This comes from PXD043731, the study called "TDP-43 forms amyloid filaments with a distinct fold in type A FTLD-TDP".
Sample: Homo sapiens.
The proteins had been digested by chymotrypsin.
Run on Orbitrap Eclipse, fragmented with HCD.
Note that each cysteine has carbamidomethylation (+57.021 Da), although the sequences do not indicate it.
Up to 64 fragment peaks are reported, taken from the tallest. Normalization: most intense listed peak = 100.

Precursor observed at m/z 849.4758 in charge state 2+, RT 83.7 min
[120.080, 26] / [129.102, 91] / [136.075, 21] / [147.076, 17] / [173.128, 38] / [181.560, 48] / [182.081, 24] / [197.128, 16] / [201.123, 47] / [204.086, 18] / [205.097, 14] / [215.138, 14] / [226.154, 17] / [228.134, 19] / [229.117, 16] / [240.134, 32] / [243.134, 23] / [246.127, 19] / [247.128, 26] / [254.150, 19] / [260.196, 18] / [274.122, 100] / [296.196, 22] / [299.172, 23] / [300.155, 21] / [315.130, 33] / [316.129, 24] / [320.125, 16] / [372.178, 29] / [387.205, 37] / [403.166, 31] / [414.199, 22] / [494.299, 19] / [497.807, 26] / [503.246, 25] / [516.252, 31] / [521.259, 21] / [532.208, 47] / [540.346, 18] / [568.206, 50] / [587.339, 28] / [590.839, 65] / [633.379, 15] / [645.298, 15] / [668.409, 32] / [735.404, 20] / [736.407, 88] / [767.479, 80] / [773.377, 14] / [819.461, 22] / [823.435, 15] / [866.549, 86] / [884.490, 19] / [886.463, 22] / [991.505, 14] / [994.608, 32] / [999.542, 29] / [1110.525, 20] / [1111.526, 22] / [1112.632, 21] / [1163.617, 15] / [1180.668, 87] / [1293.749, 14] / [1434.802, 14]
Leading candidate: LGQKLQVVQADIASID
Certainty: very high
PTMs: none | Elemental formula: C74H128N20O25 | Precursor error: +0.6 ppm | Intensity explained: 31% | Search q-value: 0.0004 | Protein: Core histone macro-H2A.1 (MACROH2A1, O75367) | Protein positions: 193-208 | Measured neutral mass: 1696.937 Da | Order not shown by the fragments: L1-Q3, K4-L5, A10-D11, A13-S14, I15-D16
Fragment annotation:
- 247.128: y2
- 299.172: b3
- 540.346: b5
- 668.409: b6
- 767.479: b7
- 866.549: b8
- 994.608: b9
- 497.807: b9²⁺
- 1180.668: b11
- 590.839: b11²⁺
- 1293.749: b12
- 229.117: y2-H2O
- 1434.802: b14-NH3
- 300.155: internal ADI
- 315.130: internal QAD
- 414.199: internal VQAD